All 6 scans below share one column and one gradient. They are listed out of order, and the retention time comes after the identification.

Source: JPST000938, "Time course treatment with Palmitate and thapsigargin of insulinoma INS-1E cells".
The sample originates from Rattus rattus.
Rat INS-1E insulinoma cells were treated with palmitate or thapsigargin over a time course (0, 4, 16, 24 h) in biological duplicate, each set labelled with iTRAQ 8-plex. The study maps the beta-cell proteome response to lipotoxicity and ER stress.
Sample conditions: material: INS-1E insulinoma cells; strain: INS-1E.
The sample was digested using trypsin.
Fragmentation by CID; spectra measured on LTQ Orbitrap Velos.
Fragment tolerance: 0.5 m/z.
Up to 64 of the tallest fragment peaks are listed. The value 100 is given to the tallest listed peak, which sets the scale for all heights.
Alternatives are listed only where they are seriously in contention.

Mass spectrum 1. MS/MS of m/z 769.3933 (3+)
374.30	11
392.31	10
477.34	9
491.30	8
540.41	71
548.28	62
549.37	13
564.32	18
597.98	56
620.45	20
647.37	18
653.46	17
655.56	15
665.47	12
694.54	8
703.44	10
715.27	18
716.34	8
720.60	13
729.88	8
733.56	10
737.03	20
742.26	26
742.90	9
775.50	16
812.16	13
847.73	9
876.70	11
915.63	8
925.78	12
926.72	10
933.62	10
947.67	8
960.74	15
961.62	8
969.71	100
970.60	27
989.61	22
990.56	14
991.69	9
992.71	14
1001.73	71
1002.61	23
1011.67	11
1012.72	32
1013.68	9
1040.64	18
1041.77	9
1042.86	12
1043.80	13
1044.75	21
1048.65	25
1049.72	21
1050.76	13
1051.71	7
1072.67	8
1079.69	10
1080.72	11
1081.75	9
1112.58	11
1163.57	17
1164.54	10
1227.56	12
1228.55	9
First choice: (itraq8)-SVEM(ox)TEDDK(itraq8)VAQSSR [near certain]
What each peak is:
392.31,b(1)
477.34,y(4)
491.30,b(2)
540.41,y(7)^2
548.28,y(5)
549.37,y(5)+i
597.98,y(8)^2
620.45,b(3)
647.37,y(6)
655.56,y(9)^2
915.63,b(11)^2
1079.69,y(7)
1112.58,b(7)
1227.56,b(8)
1228.55,b(8)+i
RT (min): 19.6

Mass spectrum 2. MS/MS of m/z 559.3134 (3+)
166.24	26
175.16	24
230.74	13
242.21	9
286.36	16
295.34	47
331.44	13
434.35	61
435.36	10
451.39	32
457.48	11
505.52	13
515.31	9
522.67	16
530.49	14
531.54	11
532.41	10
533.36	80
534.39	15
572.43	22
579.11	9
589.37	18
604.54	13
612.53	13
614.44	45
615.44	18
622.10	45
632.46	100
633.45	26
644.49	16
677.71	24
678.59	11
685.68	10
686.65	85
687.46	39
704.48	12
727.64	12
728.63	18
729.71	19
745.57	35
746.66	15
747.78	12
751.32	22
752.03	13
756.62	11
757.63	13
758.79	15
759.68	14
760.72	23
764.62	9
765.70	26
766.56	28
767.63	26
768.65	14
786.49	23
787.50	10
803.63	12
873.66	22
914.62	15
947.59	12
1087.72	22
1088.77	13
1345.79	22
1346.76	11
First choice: (itraq8)-EVVLQVDEERR [near certain]
What each peak is:
166.24,y(2)^2
175.16,y(1)
230.74,y(3)^2
295.34,y(4)^2
434.35,b(1)
435.36,b(1)+i
457.48,y(7)-H2O^2
515.31,b(2)-H2O
533.36,b(2)
534.39,b(2)+i
572.43,y(9)^2
589.37,y(4)
604.54,a(3)
614.44,b(3)-H2O
615.44,b(3)-H2O+i
622.10,y(10)^2
632.46,b(3)
633.45,b(3)+i
704.48,y(5)
727.64,b(4)-H2O
745.57,b(4)
746.66,b(4)+i
786.49,y(6)-NH3
787.50,y(6)-NH3+i
873.66,b(5)
1087.72,b(7)
1088.77,b(7)+i
1345.79,b(9)
1346.76,b(9)+i
RT (min): 46.0

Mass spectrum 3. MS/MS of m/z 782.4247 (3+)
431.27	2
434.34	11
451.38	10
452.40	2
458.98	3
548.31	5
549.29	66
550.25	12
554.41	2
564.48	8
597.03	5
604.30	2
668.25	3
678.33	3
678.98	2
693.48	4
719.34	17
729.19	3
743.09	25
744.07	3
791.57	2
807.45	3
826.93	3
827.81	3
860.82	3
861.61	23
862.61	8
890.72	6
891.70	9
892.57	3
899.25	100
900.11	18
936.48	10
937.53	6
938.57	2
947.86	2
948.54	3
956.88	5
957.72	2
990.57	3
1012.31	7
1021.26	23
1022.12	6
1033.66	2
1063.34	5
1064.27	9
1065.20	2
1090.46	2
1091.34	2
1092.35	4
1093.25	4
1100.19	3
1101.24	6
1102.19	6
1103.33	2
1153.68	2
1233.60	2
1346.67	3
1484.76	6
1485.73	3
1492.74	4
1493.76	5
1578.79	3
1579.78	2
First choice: (itraq8)-EDPNRLYYEPAELK(itraq8) [near certain]
What each peak is:
434.34,b(1)
451.38,y(1)
452.40,y(1)+i
458.98,b(5)^2
549.29,b(2)
550.25,b(2)+i
564.48,y(2)
597.03,b(7)^2
678.33,b(8)^2
693.48,y(3)
743.09,b(9)^2
791.57,b(10)^2
826.93,b(11)^2
861.61,y(5)
862.61,y(5)+i
891.70,b(12)^2
899.25,y(12)^2
990.57,y(6)
1153.68,y(7)
1484.76,b(9)
1485.73,b(9)+i
RT (min): 56.0

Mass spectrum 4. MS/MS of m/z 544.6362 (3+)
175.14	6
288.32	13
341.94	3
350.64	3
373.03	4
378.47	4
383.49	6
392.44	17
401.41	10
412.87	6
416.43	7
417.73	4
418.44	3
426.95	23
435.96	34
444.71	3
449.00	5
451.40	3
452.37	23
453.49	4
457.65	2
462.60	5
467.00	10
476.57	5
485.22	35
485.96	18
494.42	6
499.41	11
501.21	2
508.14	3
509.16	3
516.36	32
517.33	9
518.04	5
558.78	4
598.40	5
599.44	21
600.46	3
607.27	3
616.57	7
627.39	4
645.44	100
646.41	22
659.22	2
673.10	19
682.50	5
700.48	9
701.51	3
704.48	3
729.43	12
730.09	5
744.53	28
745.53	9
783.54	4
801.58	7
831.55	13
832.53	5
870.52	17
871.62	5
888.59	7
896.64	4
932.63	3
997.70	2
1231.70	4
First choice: (itraq8)-FFTTSVEDLLR [near certain]
What each peak is:
175.14,y(1)
288.32,y(2)
373.03,y(6)^2
401.41,y(3)
416.43,y(7)^2
435.96,b(5)-H2O^2
452.37,b(1)
453.49,b(1)+i
467.00,y(8)^2
485.22,b(6)-H2O^2
494.42,b(6)^2
499.41,y(4)-NH3
516.36,y(4)
599.44,b(2)
600.46,b(2)+i
616.57,b(8)^2
627.39,y(5)-H2O
645.44,y(5)
646.41,y(5)+i
673.10,b(9)^2
682.50,b(3)-H2O
700.48,b(3)
701.51,b(3)+i
729.43,b(10)^2
744.53,y(6)
745.53,y(6)+i
783.54,b(4)-H2O
801.58,b(4)
831.55,y(7)
832.53,y(7)+i
870.52,b(5)-H2O
871.62,b(5)-H2O+i
888.59,b(5)
932.63,y(8)
1231.70,b(8)
RT (min): 85.3

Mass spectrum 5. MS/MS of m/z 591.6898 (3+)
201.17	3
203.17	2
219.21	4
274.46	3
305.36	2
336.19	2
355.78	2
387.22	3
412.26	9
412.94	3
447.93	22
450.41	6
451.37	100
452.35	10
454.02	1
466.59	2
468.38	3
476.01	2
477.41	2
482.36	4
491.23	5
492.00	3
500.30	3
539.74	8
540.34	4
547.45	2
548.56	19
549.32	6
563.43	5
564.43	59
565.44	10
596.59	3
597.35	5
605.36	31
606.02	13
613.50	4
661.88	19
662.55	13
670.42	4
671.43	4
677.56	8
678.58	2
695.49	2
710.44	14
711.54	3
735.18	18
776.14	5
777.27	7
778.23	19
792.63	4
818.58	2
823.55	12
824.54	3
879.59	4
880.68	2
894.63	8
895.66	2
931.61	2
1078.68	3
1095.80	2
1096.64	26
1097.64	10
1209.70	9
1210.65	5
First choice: (itraq8)-YEILASDLLK(itraq8) [near certain]
What each peak is:
412.26,b(4)^2
447.93,b(5)^2
451.37,y(1)
452.35,y(1)+i
468.38,b(1)
476.01,y(6)^2
482.36,b(6)-H2O^2
491.23,b(6)^2
547.45,y(2)-NH3
564.43,y(2)
565.44,y(2)+i
597.35,b(2)
605.36,b(8)^2
661.88,b(9)^2
677.56,y(3)
678.58,y(3)+i
710.44,b(3)
711.54,b(3)+i
792.63,y(4)
823.55,b(4)
824.54,b(4)+i
879.59,y(5)
880.68,y(5)+i
894.63,b(5)
895.66,b(5)+i
1078.68,b(7)-H2O
1096.64,b(7)
1097.64,b(7)+i
1209.70,b(8)
1210.65,b(8)+i
RT (min): 78.2

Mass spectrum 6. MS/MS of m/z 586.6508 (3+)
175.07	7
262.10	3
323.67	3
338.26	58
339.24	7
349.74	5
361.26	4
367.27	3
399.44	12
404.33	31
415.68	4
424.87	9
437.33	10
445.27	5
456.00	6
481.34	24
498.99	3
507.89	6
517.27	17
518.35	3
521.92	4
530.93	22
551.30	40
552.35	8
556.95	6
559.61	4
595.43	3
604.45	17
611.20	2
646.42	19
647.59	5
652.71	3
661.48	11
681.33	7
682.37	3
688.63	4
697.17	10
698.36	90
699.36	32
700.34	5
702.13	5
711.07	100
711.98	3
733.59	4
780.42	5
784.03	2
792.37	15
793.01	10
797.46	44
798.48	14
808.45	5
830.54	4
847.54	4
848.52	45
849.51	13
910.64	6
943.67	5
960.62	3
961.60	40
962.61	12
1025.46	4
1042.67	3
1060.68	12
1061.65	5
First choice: (itraq8)-VLESDLVM(ox)NVYR [near certain]
What each peak is:
175.07,y(1)
338.26,y(2)
349.74,y(5)^2
399.44,y(6)^2
404.33,b(1)
424.87,b(5)^2
437.33,y(3)
456.00,y(7)^2
481.34,b(6)^2
517.27,b(2)
518.35,b(2)+i
530.93,b(7)^2
551.30,y(4)
552.35,y(4)+i
556.95,y(9)^2
604.45,b(8)^2
646.42,b(3)
647.59,b(3)+i
661.48,b(9)^2
681.33,y(5)-NH3
682.37,y(5)-NH3+i
698.36,y(5)
699.36,y(5)+i
711.07,b(10)^2
733.59,b(4)
780.42,y(6)-NH3
792.37,b(11)^2
797.46,y(6)
798.48,y(6)+i
830.54,b(5)-H2O
848.52,b(5)
849.51,b(5)+i
910.64,y(7)
961.60,b(6)
962.61,b(6)+i
1025.46,y(8)
1042.67,b(7)-H2O
1060.68,b(7)
1061.65,b(7)+i
RT (min): 70.0